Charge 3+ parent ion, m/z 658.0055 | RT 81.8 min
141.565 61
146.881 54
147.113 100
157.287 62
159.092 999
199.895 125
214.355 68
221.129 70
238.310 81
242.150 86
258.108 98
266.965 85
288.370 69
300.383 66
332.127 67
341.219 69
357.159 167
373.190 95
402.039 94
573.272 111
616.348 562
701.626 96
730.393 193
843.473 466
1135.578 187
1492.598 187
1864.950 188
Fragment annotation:
| m/z | ion |
|---|---|
| 147.113 | y1 |
| 616.348 | y5 |
| 730.393 | y6 |
| 843.473 | y7 |
| 242.150 | b2 |
| 373.190 | b3 |
| 573.272 | b5 |
| 258.108 | int EQ |
| 332.127 | int MEA |
| 357.159 | int PC[Carbamidomethyl]V |
| 159.092 | immonium W |
Assignment: QIMEAIEQWINPC[Carbamidomethyl]VLK
Match probability: 90%
Could also be: none
PTMs: carbamidomethylation on C13
Elemental formula: C88H142N22O25S2
Cleavages seen: 7 of 15
Source protein: Putative endophilin B1 (A0A3Q0KS21)
Residues: 51-66
Observed mass: 1970.995 Da
Residues the ladder does not order: Q1-I2, E4-A5, I6-W9, P12-L15

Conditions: In terms of species, the sample is from Schistosoma mansoni. The study maps the proteins of the esophagus and gut of adult Schistosoma mansoni to find vaccine candidates targeted by protective immunity. Dissected esophageal fragments and male heads were compared by shotgun proteomics with the posterior third of the male body, used as a reference proteome for relative quantification. Sample details: material: esophageal fragment; time: adult, 45 days after mouse infection. Proteolysis was carried out with trypsin.